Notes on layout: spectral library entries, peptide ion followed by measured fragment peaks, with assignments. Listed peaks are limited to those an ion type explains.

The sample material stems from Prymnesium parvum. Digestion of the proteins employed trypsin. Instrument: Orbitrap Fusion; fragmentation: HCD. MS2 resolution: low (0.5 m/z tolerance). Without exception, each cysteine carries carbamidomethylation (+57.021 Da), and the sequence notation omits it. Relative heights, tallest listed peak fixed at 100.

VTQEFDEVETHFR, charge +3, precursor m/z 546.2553
	689.38,100 (y5+)
	173.16,98 (a2+)
	201.20,79 (b2+)
	459.23,73 (y3+)
	175.14,68 (y1+)
	560.29,60 (y4+)
	416.17,47 (b7-H2O++)
	322.25,39 (y2+)
	157.18,38 (y1-H2O+)
	183.06,28 (b2-H2O+)
	460.33,26 (y3+ isotope)
	1032.53,26 (y8+)
	788.30,25 (y6+)
	710.31,24 (y11-NH3++ or y11-H2O++)
	442.23,23 (y3-NH3+)
	458.20,23 (b4+)
	303.19,23 (b5++)
Confidence: confident